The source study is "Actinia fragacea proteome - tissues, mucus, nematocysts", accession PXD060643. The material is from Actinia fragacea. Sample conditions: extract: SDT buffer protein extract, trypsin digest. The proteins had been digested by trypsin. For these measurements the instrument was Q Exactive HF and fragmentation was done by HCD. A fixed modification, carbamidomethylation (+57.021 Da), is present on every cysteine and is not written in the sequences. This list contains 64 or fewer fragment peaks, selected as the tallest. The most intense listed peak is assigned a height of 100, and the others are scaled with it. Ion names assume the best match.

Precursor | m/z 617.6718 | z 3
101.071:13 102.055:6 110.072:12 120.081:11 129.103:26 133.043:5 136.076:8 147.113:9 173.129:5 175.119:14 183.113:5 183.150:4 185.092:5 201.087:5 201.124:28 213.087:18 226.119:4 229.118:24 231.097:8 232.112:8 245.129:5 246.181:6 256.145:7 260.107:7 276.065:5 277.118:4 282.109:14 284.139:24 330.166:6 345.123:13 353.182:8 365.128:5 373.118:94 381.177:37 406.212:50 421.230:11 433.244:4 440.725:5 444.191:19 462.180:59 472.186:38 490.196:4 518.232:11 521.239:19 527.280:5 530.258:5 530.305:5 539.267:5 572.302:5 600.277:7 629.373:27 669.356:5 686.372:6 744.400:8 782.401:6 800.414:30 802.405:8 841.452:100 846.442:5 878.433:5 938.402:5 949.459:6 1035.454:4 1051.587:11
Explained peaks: 175.12 y1 +R; 530.31 y4 +QNI; 629.37 y5 +V; 744.40 y6 +D; 841.45 y7 +P; 421.23 y7^2; 1051.59 y9 +PL; 229.12 b2 +VE; 330.17 b3 +T; 686.37 b6 +EVK; 800.41 b7 +N; 782.40 b14^2; 440.73 b8-17^2; 201.12 a2; 101.07 immonium Q; 102.06 immonium E
Peptide candidates:
1. VETEVKNPLPDVQNIR - 0.99
Mods: none
Formula: C80H135N23O27
Calculated mass: 1849.9898 Da
Bond coverage: 10 of 15
Measured neutral mass: 1849.994 Da